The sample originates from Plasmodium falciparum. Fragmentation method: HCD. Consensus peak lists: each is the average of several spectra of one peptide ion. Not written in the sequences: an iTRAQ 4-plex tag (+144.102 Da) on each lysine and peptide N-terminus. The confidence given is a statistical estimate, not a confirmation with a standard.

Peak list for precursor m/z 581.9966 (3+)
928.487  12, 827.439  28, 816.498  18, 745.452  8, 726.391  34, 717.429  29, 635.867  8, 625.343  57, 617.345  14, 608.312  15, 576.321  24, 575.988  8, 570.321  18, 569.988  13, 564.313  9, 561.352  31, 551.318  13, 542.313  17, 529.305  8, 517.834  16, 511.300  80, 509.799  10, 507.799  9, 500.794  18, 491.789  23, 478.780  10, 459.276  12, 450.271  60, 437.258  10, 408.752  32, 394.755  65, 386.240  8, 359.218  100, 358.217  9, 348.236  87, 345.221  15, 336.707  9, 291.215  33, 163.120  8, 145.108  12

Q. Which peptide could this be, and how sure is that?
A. KWNVTTTNYGK (confidence 99%)

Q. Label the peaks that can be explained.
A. 145.108 whole tag, 291.215 y_1, 348.236 y_2, 359.218 b_3 2+, 408.752 b_4 2+, 450.271 b_5-H2O 2+, 459.276 b_5 2+, 500.794 b_6-H2O 2+, 509.799 b_6 2+, 511.300 y_3, 551.318 b_7-H2O 2+, 575.988 precursor-H2O 3+, 576.321 precursor-NH3 3+, 608.312 y_4-NH3, 617.345 b_8 2+, 625.343 y_4, 717.429 b_3, 726.391 y_5, 816.498 b_4, 827.439 y_6, 928.487 y_7

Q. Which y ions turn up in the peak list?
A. y1, y2, y3, y4, y5, y6 and y7.

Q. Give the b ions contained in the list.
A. b3, b4, b5, b6 and b8.

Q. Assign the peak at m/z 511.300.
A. Assignment for m/z 511.300: y_3, i.e. the last 3 residues (YGK), charge 1+.